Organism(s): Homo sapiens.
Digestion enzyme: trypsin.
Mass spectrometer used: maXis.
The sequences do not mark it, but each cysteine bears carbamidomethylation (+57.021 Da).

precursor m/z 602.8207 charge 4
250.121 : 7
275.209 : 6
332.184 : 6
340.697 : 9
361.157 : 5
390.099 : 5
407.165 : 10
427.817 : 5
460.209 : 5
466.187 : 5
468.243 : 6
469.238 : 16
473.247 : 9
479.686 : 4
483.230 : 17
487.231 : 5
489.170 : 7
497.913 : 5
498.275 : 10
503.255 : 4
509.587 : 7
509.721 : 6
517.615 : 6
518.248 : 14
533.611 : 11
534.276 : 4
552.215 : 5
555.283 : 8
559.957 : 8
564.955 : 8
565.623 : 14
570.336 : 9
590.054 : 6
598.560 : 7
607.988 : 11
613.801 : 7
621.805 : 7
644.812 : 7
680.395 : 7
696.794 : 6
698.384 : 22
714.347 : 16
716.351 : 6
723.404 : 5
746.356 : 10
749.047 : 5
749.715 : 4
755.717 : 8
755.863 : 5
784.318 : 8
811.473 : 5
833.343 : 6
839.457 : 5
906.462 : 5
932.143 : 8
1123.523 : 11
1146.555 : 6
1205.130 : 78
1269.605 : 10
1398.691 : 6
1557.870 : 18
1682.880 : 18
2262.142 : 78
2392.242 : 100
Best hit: RSENINHNSAFKQAIQASHKK - 0.99
Mods: none
Mass error: +2.8 ppm
Cleavages seen: 12 of 20
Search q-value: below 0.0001
Source protein: Complement component C6 (C6, P13671)
Position in protein: 289-309
Order not shown by the fragments: R1-N4, I5-N6, S9-A10, F11-K12, A17-H19
Labelled peaks:
* 275.209 = y2
* 340.697 = y6-H2O²⁺
* 483.230 = b8²⁺
* 487.231 = b4
* 509.587 = b13³⁺
* 570.336 = y5
* 598.560 = p-NH3⁴⁺
* 680.395 = y6-H2O
* 698.384 = y6
* 714.347 = b6
* 811.473 = y7
* 839.457 = y15-NH3²⁺
* 1123.523 = b10
* 1398.691 = b12
* 1557.870 = y14
* 2262.142 = b20